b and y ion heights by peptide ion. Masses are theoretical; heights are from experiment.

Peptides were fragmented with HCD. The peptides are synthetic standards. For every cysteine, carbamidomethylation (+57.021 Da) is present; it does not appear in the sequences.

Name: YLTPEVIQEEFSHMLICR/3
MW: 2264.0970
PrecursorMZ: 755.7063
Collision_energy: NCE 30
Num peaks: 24
175.119 97 y(1)
277.155 863 b(2)
335.150 142 y(2)
378.202 227 b(3)
415.212 93 y(6)++
448.234 164 y(3)
532.262 20 y(8)++
561.318 230 y(4)
596.784 33 y(9)++
661.305 150 y(10)++
692.358 252 y(5)
725.334 232 y(11)++
781.876 469 y(12)++
829.417 183 y(6)
831.411 459 y(13)++
895.932 315 y(14)++
916.449 204 y(7)
944.458 999 y(15)++
994.982 333 y(16)++
1063.518 204 y(8)
1192.560 184 y(9)
1321.603 225 y(10)
1449.661 207 y(11)
1562.745 67 y(12)

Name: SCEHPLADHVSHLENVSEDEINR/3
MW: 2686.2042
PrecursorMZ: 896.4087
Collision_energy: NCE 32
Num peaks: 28
175.119 44 y(1)
248.070 29 b(2)
402.246 29 y(3)
514.171 322 b(4)
524.219 56 b(9)++
531.289 205 y(4)
617.269 52 b(11)++
685.799 110 b(12)++
727.847 59 y(12)++
742.341 35 b(13)++
771.363 163 y(13)++
806.862 177 b(14)++
862.390 293 y(7)
863.884 136 b(15)++
889.427 103 y(15)++
910.372 172 b(8)
913.418 125 b(16)++
946.940 50 y(16)++
961.458 62 y(8)
982.459 44 y(17)++
1047.431 52 b(9)
1075.501 217 y(9)
1087.527 999 y(19)++
1146.500 110 b(10)
1156.057 47 y(20)++
1204.544 357 y(10)
1220.578 42 y(21)++
1317.628 207 y(11)

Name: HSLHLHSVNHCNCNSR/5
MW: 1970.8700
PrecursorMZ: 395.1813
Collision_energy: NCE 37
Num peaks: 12
175.119 858 y(1)
225.098 826 b(2)
238.124 55 b(4)++
262.151 999 y(2)
338.182 521 b(3)
363.196 127 b(6)++
376.194 445 y(3)
406.712 131 b(7)++
475.241 428 b(4)
513.267 267 b(9)++
588.325 479 b(5)
1025.528 102 b(9)